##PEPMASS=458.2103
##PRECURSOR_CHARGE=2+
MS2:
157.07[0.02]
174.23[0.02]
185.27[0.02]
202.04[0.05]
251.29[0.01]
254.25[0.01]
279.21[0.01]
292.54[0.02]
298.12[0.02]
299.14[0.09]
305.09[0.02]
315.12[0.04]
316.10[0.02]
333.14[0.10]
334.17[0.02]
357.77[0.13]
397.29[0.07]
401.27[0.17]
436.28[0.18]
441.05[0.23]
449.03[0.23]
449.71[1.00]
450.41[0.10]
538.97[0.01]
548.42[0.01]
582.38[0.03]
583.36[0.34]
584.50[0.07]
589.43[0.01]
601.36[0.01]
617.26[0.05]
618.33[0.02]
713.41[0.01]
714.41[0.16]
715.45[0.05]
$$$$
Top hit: NSMFHNR(+10) 0.99
Formula: C31[13C]6H56N10[15N]4O11S; Monoisotopic mass: 914.4056 Da; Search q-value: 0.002; Organism: Homo sapiens; Observed mass: 914.406 Da; Residues the ladder does not order: N6-R7
Annotation:
y(2)+: 299.14
y(3)+: 436.28
y(4)+: 583.36
y(5)+: 714.41
y(5)++: 357.77
y(6)++: 401.27
b(2)+: 202.04
b(3)+: 333.14
b(5)+: 617.26
b(3)-H2O+: 315.12
a(2)+: 174.23
p-H2O++: 449.03
y(4)+ isotope: 584.50
b(5)+ isotope: 618.33
y(5)+ isotope: 715.45

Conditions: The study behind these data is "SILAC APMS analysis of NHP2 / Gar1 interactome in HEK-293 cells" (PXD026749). Species of origin: Homo sapiens. Experimental condition: strain: HEK293 Flp-In T-REx; material: GFP-Trap immunoprecipitate from whole-cell extract; treatment: doxycycline induction of GFP-tagged bait; time: 3 h induction; extract: SDS-PAGE gel slices, in-gel trypsin digest; mixed silac conditions: parental control cells (light), GFP-NHP2 (medium), GFP-GAR1 (heavy). Digestion of the proteins employed trypsin. The instrument used was LTQ Orbitrap Elite. Expect fragment mass errors of up to 0.5 m/z.